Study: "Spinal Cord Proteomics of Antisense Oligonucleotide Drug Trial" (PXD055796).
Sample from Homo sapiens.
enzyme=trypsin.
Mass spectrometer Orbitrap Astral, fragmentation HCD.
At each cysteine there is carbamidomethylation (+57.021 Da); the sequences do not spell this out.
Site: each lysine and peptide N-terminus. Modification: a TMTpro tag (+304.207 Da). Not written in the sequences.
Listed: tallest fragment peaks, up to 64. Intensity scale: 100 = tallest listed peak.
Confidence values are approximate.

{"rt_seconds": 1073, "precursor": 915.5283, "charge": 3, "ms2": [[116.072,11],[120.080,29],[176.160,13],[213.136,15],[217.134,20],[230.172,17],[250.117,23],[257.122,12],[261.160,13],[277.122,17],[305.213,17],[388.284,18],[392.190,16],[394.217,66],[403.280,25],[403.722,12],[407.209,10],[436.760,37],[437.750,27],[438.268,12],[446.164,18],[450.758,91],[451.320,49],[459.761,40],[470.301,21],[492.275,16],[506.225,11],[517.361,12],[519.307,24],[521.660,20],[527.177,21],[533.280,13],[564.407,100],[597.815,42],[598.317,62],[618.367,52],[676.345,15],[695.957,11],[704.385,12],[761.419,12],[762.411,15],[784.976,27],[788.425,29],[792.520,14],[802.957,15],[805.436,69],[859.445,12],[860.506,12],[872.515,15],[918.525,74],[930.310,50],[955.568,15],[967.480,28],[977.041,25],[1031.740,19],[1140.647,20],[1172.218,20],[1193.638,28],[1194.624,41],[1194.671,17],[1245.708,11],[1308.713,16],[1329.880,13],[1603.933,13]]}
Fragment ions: 451.320 = y1; 564.407 = y2; 792.520 = y4; 955.568 = y5; 1140.647 = y7; 519.307 = b2; 704.385 = b4; 805.436 = b5; 918.525 = b6; 1194.624 = b8; 1194.671 = y8-NH3; 788.425 = b5-NH3; 257.122 = internal-AAN; 506.225 = internal-NYLD; 120.080 = immonium F; 305.213 = tag ion
First choice: VDQGTLFELILAANYLDIK 99%
Modifications: only the fixed ones | Chemical formula: C115[13C]14H208N24[15N]4O36 | Mass error: -1.0 ppm | Explained intensity: 32% | Species: Homo sapiens | Order taken from the database: V1-D2, Q3-G4, F7-E8, L9-A12, A13-N14, L16-D17